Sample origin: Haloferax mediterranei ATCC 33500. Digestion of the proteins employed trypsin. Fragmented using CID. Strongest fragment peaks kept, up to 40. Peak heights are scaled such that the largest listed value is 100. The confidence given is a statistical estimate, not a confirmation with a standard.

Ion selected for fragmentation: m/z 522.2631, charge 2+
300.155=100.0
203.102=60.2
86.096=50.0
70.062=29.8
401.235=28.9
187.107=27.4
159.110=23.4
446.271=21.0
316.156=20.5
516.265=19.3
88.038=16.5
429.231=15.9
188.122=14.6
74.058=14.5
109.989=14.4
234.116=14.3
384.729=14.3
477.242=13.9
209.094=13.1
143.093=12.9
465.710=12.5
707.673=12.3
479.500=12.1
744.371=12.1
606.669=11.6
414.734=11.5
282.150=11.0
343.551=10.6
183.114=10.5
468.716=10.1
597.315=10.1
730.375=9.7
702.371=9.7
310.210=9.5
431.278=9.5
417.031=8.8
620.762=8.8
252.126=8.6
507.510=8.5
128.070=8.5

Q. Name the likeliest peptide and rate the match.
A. SVELSVEPPS (prob. 90%)

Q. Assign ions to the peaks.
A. imm. P 70.062 | imm. L/I 86.096 | y1-H2O+ 88.038 | a2+ 159.110 | b2+ 187.107 | y2+ 203.102 | y3-H2O+ 282.150 | y3+ 300.155 | b3+ 316.156 | a4+ 401.235 | b4+ 429.231 | b5+ 516.265 | b6-H2O+ 597.315 | b7+ 744.371

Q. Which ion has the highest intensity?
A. At m/z 300.155 the ion is y3+, which denotes the last 3 residues (PPS), charge 1+.

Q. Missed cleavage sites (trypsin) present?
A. Zero.

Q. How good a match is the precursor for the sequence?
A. Calc. m/z 522.2664, error -6.3 ppm.

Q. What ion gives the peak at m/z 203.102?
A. mz=203.102; ion=y2+; description=the last 2 residues (PS), charge 1+